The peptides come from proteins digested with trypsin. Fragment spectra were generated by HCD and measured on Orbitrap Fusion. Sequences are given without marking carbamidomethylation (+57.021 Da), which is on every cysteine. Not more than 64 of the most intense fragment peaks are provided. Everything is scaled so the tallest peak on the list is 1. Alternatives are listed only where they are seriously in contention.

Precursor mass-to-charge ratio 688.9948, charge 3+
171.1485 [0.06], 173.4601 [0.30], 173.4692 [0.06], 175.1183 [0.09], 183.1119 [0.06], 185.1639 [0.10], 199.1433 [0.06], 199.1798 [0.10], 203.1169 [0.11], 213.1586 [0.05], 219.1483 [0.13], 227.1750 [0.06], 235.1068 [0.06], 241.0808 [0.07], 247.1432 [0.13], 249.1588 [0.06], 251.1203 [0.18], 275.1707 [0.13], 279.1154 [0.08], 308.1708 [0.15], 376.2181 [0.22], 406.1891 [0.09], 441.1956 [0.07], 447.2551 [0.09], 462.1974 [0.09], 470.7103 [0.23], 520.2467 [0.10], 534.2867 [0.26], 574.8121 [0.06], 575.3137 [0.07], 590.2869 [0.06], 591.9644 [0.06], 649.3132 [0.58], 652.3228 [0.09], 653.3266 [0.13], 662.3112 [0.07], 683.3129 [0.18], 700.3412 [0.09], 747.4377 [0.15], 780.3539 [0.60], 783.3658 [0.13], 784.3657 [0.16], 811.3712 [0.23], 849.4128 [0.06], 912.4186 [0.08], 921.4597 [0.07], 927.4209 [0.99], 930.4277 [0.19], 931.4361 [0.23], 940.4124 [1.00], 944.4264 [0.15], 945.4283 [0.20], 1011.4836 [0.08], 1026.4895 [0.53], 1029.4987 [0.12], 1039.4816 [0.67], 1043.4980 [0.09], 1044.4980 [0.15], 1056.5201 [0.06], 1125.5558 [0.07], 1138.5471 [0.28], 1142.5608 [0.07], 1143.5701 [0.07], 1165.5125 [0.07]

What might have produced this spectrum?
GIHPDYQEVVFMDSATGAK, 99%

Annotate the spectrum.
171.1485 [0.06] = internal VV-CO, 173.4601 [0.30] = ?, 173.4692 [0.06] = ?, 175.1183 [0.09] = ?, 183.1119 [0.06] = ?, 185.1639 [0.10] = ?, 199.1433 [0.06] = internal VV, 199.1798 [0.10] = ?, 203.1169 [0.11] = b(4)^2+, 213.1586 [0.05] = ?, 219.1483 [0.13] = internal VF-CO, 227.1750 [0.06] = ?, 235.1068 [0.06] = ?, 241.0808 [0.07] = ?, 247.1432 [0.13] = internal VF, 249.1588 [0.06] = ?, 251.1203 [0.18] = internal FM-CO, 275.1707 [0.13] = y(3), 279.1154 [0.08] = internal FM, 308.1708 [0.15] = b(3), 376.2181 [0.22] = y(4), 406.1891 [0.09] = b(7)^2+, 441.1956 [0.07] = ?, 447.2551 [0.09] = y(5), 462.1974 [0.09] = b(8)-NH3^2+, 470.7103 [0.23] = b(8)^2+, 520.2467 [0.10] = b(5), 534.2867 [0.26] = y(6), 574.8121 [0.06] = ?, 575.3137 [0.07] = ?, 590.2869 [0.06] = ?, 591.9644 [0.06] = ?, 649.3132 [0.58] = y(7), 652.3228 [0.09] = ?, 653.3266 [0.13] = ?, 662.3112 [0.07] = ?, 683.3129 [0.18] = b(6), 700.3412 [0.09] = ?, 747.4377 [0.15] = ?, 780.3539 [0.60] = y(8), 783.3658 [0.13] = ?, 784.3657 [0.16] = ?, 811.3712 [0.23] = b(7), 849.4128 [0.06] = ?, 912.4186 [0.08] = a(8), 921.4597 [0.07] = ?, 927.4209 [0.99] = y(9), 930.4277 [0.19] = ?, 931.4361 [0.23] = ?, 940.4124 [1.00] = b(8), 944.4264 [0.15] = ?, 945.4283 [0.20] = ?, 1011.4836 [0.08] = a(9), 1026.4895 [0.53] = y(10), 1029.4987 [0.12] = ?, 1039.4816 [0.67] = b(9), 1043.4980 [0.09] = ?, 1044.4980 [0.15] = ?, 1056.5201 [0.06] = ?, 1125.5558 [0.07] = y(11), 1138.5471 [0.28] = b(10), 1142.5608 [0.07] = ?, 1143.5701 [0.07] = ?, 1165.5125 [0.07] = ?

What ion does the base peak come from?
That's b(8) at m/z 940.4124, in other words the first 8 residues (GIHPDYQE), charge 1+.

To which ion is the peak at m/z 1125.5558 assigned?
m/z 1125.5558, ion y(11), the last 11 residues (VVFMDSATGAK), charge 1+.

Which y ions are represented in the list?
y3, y4, y5, y6, y7, y8, y9, y10 and y11.